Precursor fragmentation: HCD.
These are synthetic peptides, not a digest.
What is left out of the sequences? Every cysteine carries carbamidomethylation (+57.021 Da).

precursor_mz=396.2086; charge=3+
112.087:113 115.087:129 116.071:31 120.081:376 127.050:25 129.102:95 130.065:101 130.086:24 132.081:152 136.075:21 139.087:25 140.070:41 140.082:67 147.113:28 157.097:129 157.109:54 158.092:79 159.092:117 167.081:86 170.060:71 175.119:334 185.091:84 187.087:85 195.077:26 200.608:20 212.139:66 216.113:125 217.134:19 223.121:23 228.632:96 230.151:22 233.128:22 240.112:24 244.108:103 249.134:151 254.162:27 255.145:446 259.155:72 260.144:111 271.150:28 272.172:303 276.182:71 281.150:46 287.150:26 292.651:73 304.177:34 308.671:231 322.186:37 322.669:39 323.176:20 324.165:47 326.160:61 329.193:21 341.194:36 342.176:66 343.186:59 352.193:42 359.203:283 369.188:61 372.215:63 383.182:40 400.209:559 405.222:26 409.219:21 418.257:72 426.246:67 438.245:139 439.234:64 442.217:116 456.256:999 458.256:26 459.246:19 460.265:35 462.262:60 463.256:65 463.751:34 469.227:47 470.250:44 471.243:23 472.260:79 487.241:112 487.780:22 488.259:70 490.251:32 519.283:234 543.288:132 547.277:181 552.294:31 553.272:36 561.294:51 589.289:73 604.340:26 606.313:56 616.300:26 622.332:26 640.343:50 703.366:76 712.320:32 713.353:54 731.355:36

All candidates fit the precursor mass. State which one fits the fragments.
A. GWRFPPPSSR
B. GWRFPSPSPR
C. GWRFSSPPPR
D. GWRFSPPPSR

B, GWRFPSPSPR. Matched fragment ions of the b and y series: 9 for A, 14 for B, 8 for C and 11 for D.

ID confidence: secure, 99%
Fragment ions: [(112.087, "imm R-NH3"), (120.081, "imm F"), (157.097, "internal-PS-CO"), (157.109, "y1-H2O"), (158.092, "y1-NH3"), (159.092, "imm W"), (167.081, "internal-PS-H2O"), (175.119, "y1"), (185.091, "internal-PS"), (200.608, "b3++"), (216.113, "a2"), (228.632, "y4++"), (244.108, "b2"), (254.162, "y2-H2O"), (255.145, "y2-NH3"), (272.172, "y2"), (276.182, "internal-RF-CO"), (304.177, "internal-RF"), (322.669, "b5++"), (341.194, "y3-H2O"), (342.176, "y3-NH3"), (343.186, "internal-WR"), (359.203, "y3"), (372.215, "a3"), (383.182, "b3-NH3"), (400.209, "b3"), (438.245, "y4-H2O"), (439.234, "y4-NH3"), (456.256, "y4"), (463.256, "y8-H2O++"), (472.260, "y8++"), (488.259, "internal-RFPS"), (519.283, "a4"), (543.288, "y5"), (547.277, "b4"), (622.332, "y6-H2O"), (640.343, "y6"), (703.366, "a6"), (713.353, "b6-H2O"), (731.355, "b6")]